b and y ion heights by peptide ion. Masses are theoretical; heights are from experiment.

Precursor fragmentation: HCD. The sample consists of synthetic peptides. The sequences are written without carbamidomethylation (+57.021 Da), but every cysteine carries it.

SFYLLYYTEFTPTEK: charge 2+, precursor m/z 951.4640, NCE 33
147.113 (8) y1
235.108 (44) b2
276.155 (10) y2
377.203 (11) y3
398.171 (87) b3
474.256 (100) y4
511.255 (29) b4
575.304 (25) y5
624.339 (7) b5
722.372 (15) y6
851.415 (11) y7
952.462 (27) y8
1115.526 (41) y9
1278.589 (40) y10
1391.673 (20) y11
1504.757 (4) y12

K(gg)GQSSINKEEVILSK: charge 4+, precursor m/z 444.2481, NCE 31
147.113 (90) y1
214.616 (9) b3++
230.660 (8) y4++
234.145 (99) y2
300.167 (62) b2
347.229 (100) y3
428.225 (31) b3
460.313 (59) y4
473.284 (21) y8++
515.257 (14) b4
530.306 (79) y9++
543.781 (12) b9++
559.381 (13) y5
586.848 (36) y10++
602.289 (16) b5
608.302 (27) b10++
630.364 (45) y11++
657.836 (9) b11++
673.880 (67) y12++
688.424 (20) y6
817.467 (39) y7
945.562 (17) y8
1059.604 (11) y9

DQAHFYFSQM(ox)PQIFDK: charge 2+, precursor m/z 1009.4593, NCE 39
147.113 (39) y1
244.093 (49) b2
262.140 (54) y2
315.130 (18) b3
409.208 (52) y3
452.189 (100) b4
498.714 (4) b8++
522.292 (26) y4
562.743 (2) b9++
599.257 (64) b5
636.261 (2) b10++
650.351 (2) y5
747.404 (36) y6
762.321 (36) b6
909.389 (19) b7
996.421 (9) b8
1124.480 (9) b9
1271.515 (2) b10

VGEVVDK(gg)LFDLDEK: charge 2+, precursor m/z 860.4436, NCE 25
147.113 (13) y1
157.097 (9) b2
276.155 (35) y2
286.140 (66) b3
385.208 (76) b4
391.182 (30) y3
484.277 (32) b5
504.266 (34) y4
561.295 (2) y8++
599.304 (19) b6
618.809 (5) y9++
619.293 (51) y5
668.343 (21) y10++
717.877 (35) y11++
722.870 (2) b12++
766.362 (62) y6
782.399 (22) y12++
787.391 (3) b13++
810.909 (37) y13++
841.441 (28) b7
879.446 (51) y7
954.525 (36) b8
1101.594 (25) b9
1121.584 (38) y8
1216.621 (19) b10
1236.611 (100) y9
1329.705 (18) b11
1335.679 (80) y10
1434.747 (12) y11
1444.732 (21) b12
1573.774 (7) b13
1620.812 (2) y13

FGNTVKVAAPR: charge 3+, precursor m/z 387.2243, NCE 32
175.119 (28) y1
205.097 (10) b2
272.172 (22) y2
319.140 (4) b3
321.208 (14) y6++
343.209 (23) y3
370.742 (5) y7++
373.713 (31) b7++
414.246 (100) y4
421.266 (7) y8++
478.288 (4) y9++
506.799 (38) y10++
513.314 (100) y5
519.256 (1) b5
641.409 (78) y6
740.478 (16) y7
841.525 (4) y8

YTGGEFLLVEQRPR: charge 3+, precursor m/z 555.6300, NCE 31
175.119 (2) y1
265.118 (8) b2
272.172 (2) y2
449.267 (3) y7++
505.809 (4) y8++
579.343 (9) y9++
643.864 (3) y10++
672.375 (12) y11++
685.374 (1) y5
700.886 (100) y12++
751.410 (46) y13++

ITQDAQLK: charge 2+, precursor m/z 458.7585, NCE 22
147.113 (9) y1
215.139 (63) b2
260.197 (11) y2
351.693 (16) y6++
388.255 (2) y3
402.217 (33) y7++
574.320 (30) y5
657.320 (4) b6
702.378 (100) y6
770.404 (4) b7
803.426 (71) y7

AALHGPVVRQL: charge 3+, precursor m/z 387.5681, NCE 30
132.102 (19) y1
143.081 (18) b2
225.627 (2) b5++
260.160 (10) y2
356.229 (3) y6++
393.224 (5) b4
416.262 (27) y3
450.246 (13) b5
453.269 (83) y8++
509.811 (13) y9++
515.330 (56) y4
545.330 (20) y10++
547.299 (12) b6
614.398 (15) y5
646.367 (9) b7
711.451 (42) y6
768.473 (100) y7
905.532 (6) y8

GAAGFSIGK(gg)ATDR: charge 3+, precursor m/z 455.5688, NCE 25
129.066 (63) b2
175.119 (10) y1
200.103 (15) b3
257.124 (6) b4
290.146 (8) y2
352.688 (12) y5++
381.199 (33) y6++
391.194 (25) y3
404.193 (3) b5
437.741 (24) y7++
462.231 (55) y4
481.257 (47) y8++
491.225 (2) b6
554.791 (38) y9++
583.302 (69) y10++
604.309 (1) b7
618.820 (100) y11++
704.369 (17) y5
761.390 (88) y6
874.474 (18) y7
961.506 (18) y8